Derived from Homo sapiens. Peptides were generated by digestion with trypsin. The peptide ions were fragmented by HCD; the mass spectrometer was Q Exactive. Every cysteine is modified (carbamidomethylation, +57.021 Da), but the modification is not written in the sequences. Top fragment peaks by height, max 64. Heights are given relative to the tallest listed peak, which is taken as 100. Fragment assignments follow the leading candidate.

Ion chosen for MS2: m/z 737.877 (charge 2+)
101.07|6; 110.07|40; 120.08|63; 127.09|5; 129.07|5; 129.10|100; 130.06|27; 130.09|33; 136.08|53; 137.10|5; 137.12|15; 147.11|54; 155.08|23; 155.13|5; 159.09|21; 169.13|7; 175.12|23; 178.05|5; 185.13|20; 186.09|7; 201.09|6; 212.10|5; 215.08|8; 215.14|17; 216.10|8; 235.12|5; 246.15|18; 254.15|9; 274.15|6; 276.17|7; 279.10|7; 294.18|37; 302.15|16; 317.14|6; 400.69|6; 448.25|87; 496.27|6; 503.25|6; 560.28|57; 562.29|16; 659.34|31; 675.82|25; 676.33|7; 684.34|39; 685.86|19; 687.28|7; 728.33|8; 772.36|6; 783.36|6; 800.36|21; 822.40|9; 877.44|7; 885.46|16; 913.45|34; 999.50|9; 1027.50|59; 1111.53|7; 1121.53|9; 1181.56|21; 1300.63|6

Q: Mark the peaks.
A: [(147.11, "y1 +K"), (294.18, "y2 +F"), (448.25, "y4 +PG"), (562.29, "y5 +N"), (317.14, "b2 +RC"), (687.28, "b6"), (800.36, "b7 +L"), (400.69, "b7++"), (913.45, "b8 +I"), (1027.50, "b9 +N"), (1181.56, "b11 +PG"), (129.10, "y1-H2O"), (130.09, "y1-NH3"), (276.17, "y2-H2O"), (1300.63, "y12-H2O"), (783.36, "b7-NH3"), (885.46, "a8"), (999.50, "a9"), (302.15, "PGF internal"), (120.08, "immonium F")]

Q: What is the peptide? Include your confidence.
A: RCPGESLINPGFK (confidence 0.99)

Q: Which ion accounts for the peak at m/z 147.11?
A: The peak at m/z 147.11 is y1: the last residue (K), charge 1+.